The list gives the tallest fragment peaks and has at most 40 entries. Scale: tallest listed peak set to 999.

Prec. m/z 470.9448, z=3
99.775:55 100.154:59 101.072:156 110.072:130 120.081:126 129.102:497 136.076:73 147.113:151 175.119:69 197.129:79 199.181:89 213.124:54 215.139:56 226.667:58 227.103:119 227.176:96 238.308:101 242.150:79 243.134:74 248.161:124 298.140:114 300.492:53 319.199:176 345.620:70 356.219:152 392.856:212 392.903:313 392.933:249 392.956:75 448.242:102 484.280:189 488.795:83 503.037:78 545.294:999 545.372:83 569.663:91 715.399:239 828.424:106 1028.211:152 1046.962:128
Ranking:
1. GALLEIVGLPEATK [0.99]
Molecular formula: C64H111N15O20; Share of listed intensity explained: 50%; Bonds covered: 8 of 13; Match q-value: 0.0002; Protein match: Lupus la ribonucleoprotein, putative (C4QIH2)
Fragment assignments: 101.072: a2, 129.102: y1-H2O, 147.113: y1, 242.150: b3, 248.161: y2, 298.140: internal PEA, 319.199: y3, 356.219: internal LLE, 448.242: y4, 484.280: b5, 545.294: y5, 715.399: y7

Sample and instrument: Sample species: Schistosoma mansoni. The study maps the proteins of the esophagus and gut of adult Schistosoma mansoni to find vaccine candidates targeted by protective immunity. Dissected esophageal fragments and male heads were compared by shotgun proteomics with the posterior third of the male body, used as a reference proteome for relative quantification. Enzyme: trypsin.